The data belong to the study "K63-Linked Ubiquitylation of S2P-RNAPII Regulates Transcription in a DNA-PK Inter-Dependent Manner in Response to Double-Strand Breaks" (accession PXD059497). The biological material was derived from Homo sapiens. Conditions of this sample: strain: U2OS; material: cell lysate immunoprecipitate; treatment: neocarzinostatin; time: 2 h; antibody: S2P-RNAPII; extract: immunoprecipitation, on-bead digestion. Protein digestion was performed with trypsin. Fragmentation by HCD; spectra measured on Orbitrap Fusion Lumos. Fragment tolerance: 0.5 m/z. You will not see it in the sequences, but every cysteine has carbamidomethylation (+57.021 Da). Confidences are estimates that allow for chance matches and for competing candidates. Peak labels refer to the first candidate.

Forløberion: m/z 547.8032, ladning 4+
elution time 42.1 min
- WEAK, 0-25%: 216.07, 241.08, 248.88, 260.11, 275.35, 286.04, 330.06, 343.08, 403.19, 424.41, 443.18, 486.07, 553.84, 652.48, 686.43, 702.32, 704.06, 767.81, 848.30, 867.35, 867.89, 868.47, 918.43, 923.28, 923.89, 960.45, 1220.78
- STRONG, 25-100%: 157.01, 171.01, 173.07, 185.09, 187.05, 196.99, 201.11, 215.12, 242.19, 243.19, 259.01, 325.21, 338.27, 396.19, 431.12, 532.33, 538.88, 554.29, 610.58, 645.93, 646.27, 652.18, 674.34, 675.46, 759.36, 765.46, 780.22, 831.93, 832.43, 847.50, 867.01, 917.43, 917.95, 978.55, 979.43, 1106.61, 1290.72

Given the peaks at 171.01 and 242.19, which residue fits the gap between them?
Observed difference: 71.18. Matching residue: alanine (A). Residue mass: 71.04.

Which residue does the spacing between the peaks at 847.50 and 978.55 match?
The step is 131.05; methionine (M) has residue mass 131.04 and matches it.

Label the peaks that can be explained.
| m/z | ion |
|---|---|
| 171.01 | b2 |
| 242.19 | b3 |
| 275.35 | y2 |
| 403.19 | y3 |
| 424.41 | y7²⁺ |
| 431.12 | y11³⁺ |
| 532.33 | y4 |
| 553.84 | y9²⁺ |
| 610.58 | y10²⁺ |
| 646.27 | y11²⁺ |
| 702.32 | y12²⁺ |
| 831.93 | y14²⁺ |
| 847.50 | y7 |
| 848.30 | y7 isotope |
| 867.01 | y15²⁺ |
| 917.43 | y16²⁺ |
| 960.45 | y8-H2O |
| 978.55 | y8 |
| 979.43 | y8 isotope |
| 1106.61 | y9 |
| 1290.72 | y11 |

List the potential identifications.
LGALTAEEIALKMEADEKKK - 99%

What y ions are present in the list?
y2, y3, y4, y7, y8, y9, y10, y11, y12, y14, y15 and y16.

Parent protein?
KRR1 small subunit processome component homolog (KRR1, Q13601), residues 358 to 377.

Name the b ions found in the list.
b2 and b3.

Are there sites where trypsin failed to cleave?
Cleavage did not occur after K12, K18 and K19; the total is 3.